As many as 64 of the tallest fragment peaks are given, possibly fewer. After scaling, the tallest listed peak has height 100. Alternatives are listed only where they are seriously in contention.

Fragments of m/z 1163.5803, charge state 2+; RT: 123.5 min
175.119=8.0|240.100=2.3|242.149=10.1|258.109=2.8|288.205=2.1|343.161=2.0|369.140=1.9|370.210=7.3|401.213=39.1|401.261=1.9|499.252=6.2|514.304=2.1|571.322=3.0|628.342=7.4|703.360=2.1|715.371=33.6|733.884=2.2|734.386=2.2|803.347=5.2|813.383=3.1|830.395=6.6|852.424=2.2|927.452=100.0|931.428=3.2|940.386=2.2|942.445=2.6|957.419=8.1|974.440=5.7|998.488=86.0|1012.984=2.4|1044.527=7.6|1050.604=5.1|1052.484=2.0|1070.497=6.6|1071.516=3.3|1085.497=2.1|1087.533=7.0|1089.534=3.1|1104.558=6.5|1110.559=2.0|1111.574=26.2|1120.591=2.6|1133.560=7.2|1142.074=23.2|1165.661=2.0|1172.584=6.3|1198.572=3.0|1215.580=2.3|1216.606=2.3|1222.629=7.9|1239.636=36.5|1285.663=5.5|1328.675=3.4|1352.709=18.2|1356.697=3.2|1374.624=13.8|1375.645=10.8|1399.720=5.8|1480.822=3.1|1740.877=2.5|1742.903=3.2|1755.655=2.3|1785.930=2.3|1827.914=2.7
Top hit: IQQESGC[Carbamidomethyl]K[Carbamyl]IQIAPDSGGLPER (99%)
Modifications: carbamidomethylation on C7 and carbamylation on K8; Matched intensity: 76%; Bonds covered: 17 of 20; Organism: Homo sapiens; Neutral mass: 2325.146 Da; Order not shown by the fragments: I1-Q2, G6-C7, P19-E20
Ion assignments:
175.12: y1
240.10: internal QE-H2O
242.15: b2
258.11: internal QE
370.21: b3
401.21: y3
499.25: b4
514.30: y4
571.32: y5
628.34: y6
715.37: y7
803.35: b7
813.38: y8-NH3
830.40: y8
927.45: y9
957.42: b8-NH3
974.44: b8
998.49: y10
1070.50: b9-NH3
1087.53: b9
1111.57: y11
1198.57: b10-NH3
1215.58: b10
1222.63: y12-NH3
1239.64: y12
1328.68: b11
1352.71: y13
1399.72: b12
1740.88: y16
1827.91: y17

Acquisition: Sample from Homo sapiens. Sample conditions: strain: LoVo. enzyme=trypsin. Acquired with HCD fragmentation.